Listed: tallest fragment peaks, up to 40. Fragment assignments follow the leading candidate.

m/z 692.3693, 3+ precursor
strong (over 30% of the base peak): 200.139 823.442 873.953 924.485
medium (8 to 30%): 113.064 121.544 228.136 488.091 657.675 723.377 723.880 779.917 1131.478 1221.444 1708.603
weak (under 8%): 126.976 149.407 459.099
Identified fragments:
| m/z | ion |
|---|---|
| 723.38 | y12++ |
| 779.92 | y13++ |
| 823.44 | y14++ |
| 873.95 | y15++ |
| 924.49 | y16++ |
| 228.14 | b2+ |
| 200.14 | a2+ |
| 723.88 | y12++ 13C |
Candidates, best first:
1) NLTTSLFEHGRIETTVTR, 0.90
Chemical formula: C89H147N27O30 | Error: +2.6 ppm | Source protein: Large ribosomal subunit protein bL17 (rplQ, A0A4P9C891) | Residues: 20-37 | Taxon: Eubacterium maltosivorans | Neutral mass: 2074.086 Da

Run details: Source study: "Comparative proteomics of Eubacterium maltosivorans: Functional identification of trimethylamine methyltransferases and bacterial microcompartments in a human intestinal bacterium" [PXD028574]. Organism of origin: Eubacterium maltosivorans. Cell pellets were sonicated, reduced (DTT), denatured (urea), alkylated (acrylamide), cleaned up by PAC on speedbeads, trypsin-digested overnight; peptides analysed by nanoLC-MS/MS on an Orbitrap Exploris 480. Sample details: material: cells; medium: basal medium with 2.5 g/L peptone and 2.5 g/L yeast extract; time: late exponential phase. The peptides result from digestion with trypsin. The instrument was Orbitrap Exploris 480, and the fragmentation method was HCD.